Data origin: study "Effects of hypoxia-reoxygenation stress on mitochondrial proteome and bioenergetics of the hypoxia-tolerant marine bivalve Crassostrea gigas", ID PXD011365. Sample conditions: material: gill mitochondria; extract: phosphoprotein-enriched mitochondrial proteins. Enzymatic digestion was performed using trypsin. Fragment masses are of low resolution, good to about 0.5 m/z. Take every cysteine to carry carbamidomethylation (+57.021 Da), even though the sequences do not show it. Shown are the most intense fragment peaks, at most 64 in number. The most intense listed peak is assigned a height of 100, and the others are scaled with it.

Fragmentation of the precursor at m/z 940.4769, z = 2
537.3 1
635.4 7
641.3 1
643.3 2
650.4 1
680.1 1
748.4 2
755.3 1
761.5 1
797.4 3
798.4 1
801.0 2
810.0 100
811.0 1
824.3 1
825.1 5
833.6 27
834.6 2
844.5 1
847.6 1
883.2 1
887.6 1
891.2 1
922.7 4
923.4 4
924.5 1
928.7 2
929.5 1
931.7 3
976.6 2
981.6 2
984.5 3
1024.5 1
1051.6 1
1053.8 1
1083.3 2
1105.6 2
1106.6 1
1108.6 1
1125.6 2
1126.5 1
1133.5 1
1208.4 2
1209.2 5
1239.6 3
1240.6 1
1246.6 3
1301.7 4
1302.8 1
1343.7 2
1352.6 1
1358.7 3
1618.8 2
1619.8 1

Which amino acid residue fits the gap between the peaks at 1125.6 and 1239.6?
A residue mass of 114.0, that of asparagine (N), matches the observed gap of 114.0.

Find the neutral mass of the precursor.
1878.939 Da, which is the difference m/z − 1.00728 multiplied by 2.

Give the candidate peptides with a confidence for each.
VDPTDLNTNIFIQDFK
Probability: 0.99

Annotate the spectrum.
y14²⁺ (833.6), y6 (797.4), y10 (1239.6), y9 (1125.6), y10 iso1 (1240.6), y6 iso1 (798.4), y9 iso1 (1126.5)

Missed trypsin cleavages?
No site was missed.